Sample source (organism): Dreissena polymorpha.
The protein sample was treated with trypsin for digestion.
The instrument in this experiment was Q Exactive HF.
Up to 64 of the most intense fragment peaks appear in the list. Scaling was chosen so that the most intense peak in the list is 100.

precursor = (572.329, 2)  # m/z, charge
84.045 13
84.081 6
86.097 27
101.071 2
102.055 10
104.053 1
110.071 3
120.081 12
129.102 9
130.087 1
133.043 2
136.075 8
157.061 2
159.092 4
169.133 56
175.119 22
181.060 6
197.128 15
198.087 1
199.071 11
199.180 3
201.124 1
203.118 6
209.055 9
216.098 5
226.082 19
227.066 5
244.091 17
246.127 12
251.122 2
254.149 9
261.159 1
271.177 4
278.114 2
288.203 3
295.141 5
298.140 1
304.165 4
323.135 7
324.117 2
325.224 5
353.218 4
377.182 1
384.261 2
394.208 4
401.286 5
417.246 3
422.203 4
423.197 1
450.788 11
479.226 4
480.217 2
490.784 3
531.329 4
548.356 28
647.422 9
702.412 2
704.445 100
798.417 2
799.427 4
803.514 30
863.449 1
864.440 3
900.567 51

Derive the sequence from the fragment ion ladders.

Taking the precursor at m/z 572.329 with its charge of 2+, we get a neutral mass of 1142.643 Da.

Stepping through the y ions from the C-terminus, beginning from water plus a proton (19.018):
y1 175.119: +156.101 = R
y2 288.203: +113.084 = L/I
y3 401.286: +113.083 = L/I
y4 548.356: +147.070 = F
y5 647.422: +99.066 = V
y6 704.445: +57.023 = G
y7 803.514: +99.069 = V
y8 900.567: +97.053 = P
From the last y ion to the whole peptide (MH+): 243.08 = a gap that could be D + Q, or E + N, or G + W

Reading, N- to C-terminus: [gap 243.08]PVGVFLLR (unresolved stretches are given as masses). Leu and Ile weigh the same, so both are written L.

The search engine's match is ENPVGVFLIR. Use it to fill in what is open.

243.08: EN, 243.086 by calculation
Peptide mass: 1142.645 Da (calculated).

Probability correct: 0.99
Assignments:
ion	m/z
E-H2O immonium	84.045
L/I immonium	86.097
a1	102.055
F immonium	120.081
int. PV-CO	169.133
y1	175.119
int. PV	197.128
a2	216.098
b2-H2O	226.082
b2-NH3	227.066
b2	244.091
int. PVG	254.149
int. FL	261.159
y2-NH3	271.177
y2	288.203
int. GVF	304.165
b3-H2O	323.135
b3-NH3	324.117
int. PVGV	353.218
y3-NH3	384.261
y3	401.286
int. GVFL	417.246
b4-H2O	422.203
y8++	450.788
b5-H2O	479.226
y4-NH3	531.329
y4	548.356
y5	647.422
y6	704.445
y7	803.514
y8	900.567